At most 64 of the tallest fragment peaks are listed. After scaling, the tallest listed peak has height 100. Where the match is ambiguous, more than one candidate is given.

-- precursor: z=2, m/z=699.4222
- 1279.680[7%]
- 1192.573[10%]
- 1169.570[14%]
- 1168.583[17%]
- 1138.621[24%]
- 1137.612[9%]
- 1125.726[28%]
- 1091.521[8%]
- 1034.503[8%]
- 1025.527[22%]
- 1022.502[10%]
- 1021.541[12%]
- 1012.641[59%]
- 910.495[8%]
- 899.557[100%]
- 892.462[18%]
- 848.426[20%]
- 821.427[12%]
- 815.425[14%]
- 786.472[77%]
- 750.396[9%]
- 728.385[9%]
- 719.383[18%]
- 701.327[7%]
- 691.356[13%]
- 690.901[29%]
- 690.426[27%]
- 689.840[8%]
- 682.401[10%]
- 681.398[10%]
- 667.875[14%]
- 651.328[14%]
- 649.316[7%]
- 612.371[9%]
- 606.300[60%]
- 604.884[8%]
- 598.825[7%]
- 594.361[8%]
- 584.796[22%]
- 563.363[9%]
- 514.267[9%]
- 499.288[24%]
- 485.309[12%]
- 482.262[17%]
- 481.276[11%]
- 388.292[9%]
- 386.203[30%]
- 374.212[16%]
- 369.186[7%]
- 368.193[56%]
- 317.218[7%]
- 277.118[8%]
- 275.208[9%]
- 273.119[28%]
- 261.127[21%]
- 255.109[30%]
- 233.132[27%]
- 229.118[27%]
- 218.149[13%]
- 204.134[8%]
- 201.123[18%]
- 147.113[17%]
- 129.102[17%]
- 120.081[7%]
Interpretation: NGTLILSPVDIKK [99%]
Theoretical neutral mass: 1396.8290 Da
Precursor mass error: +0.6 ppm
Share of listed intensity explained: 51%
Backbone bonds with an ion: 7 of 12
Stretches of unproven order: N1-T3, S7-D10
Fragment annotation:
- 1279.680[7%] <unassigned>
- 1192.573[10%] <unassigned>
- 1169.570[14%] <unassigned>
- 1168.583[17%] <unassigned>
- 1138.621[24%] <unassigned>
- 1137.612[9%] <unassigned>
- 1125.726[28%] <y10+>
- 1091.521[8%] <unassigned>
- 1034.503[8%] <unassigned>
- 1025.527[22%] <unassigned>
- 1022.502[10%] <unassigned>
- 1021.541[12%] <unassigned>
- 1012.641[59%] <y9+>
- 910.495[8%] <unassigned>
- 899.557[100%] <y8+>
- 892.462[18%] <unassigned>
- 848.426[20%] <unassigned>
- 821.427[12%] <unassigned>
- 815.425[14%] <unassigned>
- 786.472[77%] <y7+>
- 750.396[9%] <unassigned>
- 728.385[9%] <unassigned>
- 719.383[18%] <unassigned>
- 701.327[7%] <unassigned>
- 691.356[13%] <unassigned>
- 690.901[29%] <unassigned>
- 690.426[27%] <unassigned>
- 689.840[8%] <unassigned>
- 682.401[10%] <unassigned>
- 681.398[10%] <b7-H2O+>
- 667.875[14%] <unassigned>
- 651.328[14%] <unassigned>
- 649.316[7%] <unassigned>
- 612.371[9%] <b6+>
- 606.300[60%] <unassigned>
- 604.884[8%] <y11-H2O++>
- 598.825[7%] <unassigned>
- 594.361[8%] <b6-H2O+>
- 584.796[22%] <unassigned>
- 563.363[9%] <y10++>
- 514.267[9%] <unassigned>
- 499.288[24%] <b5+>
- 485.309[12%] <y4-H2O+>
- 482.262[17%] <b5-NH3+>
- 481.276[11%] <b5-H2O+>
- 388.292[9%] <y3+>
- 386.203[30%] <b4+>
- 374.212[16%] <unassigned>
- 369.186[7%] <unassigned>
- 368.193[56%] <b4-H2O+>
- 317.218[7%] <unassigned>
- 277.118[8%] <unassigned>
- 275.208[9%] <y2+>
- 273.119[28%] <b3+>
- 261.127[21%] <unassigned>
- 255.109[30%] <b3-H2O+>
- 233.132[27%] <unassigned>
- 229.118[27%] <internal-DI>
- 218.149[13%] <unassigned>
- 204.134[8%] <unassigned>
- 201.123[18%] <internal-LS>
- 147.113[17%] <y1+>
- 129.102[17%] <y1-H2O+>
- 120.081[7%] <unassigned>

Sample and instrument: Conditions of this sample: run type: standard. Fragmented by HCD. Material: synthetic peptides.